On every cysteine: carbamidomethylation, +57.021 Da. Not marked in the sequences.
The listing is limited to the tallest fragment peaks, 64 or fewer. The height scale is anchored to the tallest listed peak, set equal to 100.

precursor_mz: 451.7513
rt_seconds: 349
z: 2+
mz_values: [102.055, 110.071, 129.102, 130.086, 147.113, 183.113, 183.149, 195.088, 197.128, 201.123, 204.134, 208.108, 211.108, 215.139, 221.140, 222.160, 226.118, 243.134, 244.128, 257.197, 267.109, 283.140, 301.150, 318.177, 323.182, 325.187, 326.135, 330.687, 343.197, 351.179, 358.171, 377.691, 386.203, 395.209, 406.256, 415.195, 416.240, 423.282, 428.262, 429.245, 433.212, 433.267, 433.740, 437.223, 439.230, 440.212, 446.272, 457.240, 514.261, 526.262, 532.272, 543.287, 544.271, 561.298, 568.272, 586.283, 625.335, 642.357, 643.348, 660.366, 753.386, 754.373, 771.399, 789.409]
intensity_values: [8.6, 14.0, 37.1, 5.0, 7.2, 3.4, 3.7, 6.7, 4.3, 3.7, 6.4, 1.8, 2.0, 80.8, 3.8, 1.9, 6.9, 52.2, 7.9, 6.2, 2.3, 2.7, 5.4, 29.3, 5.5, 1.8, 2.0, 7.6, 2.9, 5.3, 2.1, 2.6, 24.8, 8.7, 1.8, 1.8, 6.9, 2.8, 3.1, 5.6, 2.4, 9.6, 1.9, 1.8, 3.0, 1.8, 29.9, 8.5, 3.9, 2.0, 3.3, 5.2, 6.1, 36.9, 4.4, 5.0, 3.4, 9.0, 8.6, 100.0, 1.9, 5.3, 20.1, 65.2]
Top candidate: IEVDKNGK [very high, 99%]
Calculated mass: 901.4869 Da; Error: +1.3 ppm; Bonds covered: 7 of 7; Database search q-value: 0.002; Source protein: Versican core protein (VCAN, P13611); Protein positions: 69-76; Neutral mass: 901.488 Da
Assigned peaks: Imm-E = 102.055; y1-H2O = 129.102; y1-NH3 = 130.086; y1 = 147.113; y2 = 204.134; a2 = 215.139; b2 = 243.134; int. DK = 244.128; y3-NH3 = 301.150; y3 = 318.177; y6²⁺ = 330.687; int. VDK = 343.197; int. DKN = 358.171; y7-H2O²⁺ = 386.203; y7²⁺ = 395.209; int. DKNG = 415.195; y4-H2O = 428.262; y4-NH3 = 429.245; y4 = 446.272; int. VDKN = 457.240; y5-H2O = 543.287; y5-NH3 = 544.271; y5 = 561.298; y6-H2O = 642.357; y6 = 660.366; y7-H2O = 771.399; y7 = 789.409

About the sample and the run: Sampled organism(s): Homo sapiens. Sample details: material: right atrium biopsy; clinical group: mitral valve regurgitation; fraction: 6. Enzyme used for proteolysis: trypsin. Acquired on Q Exactive with HCD.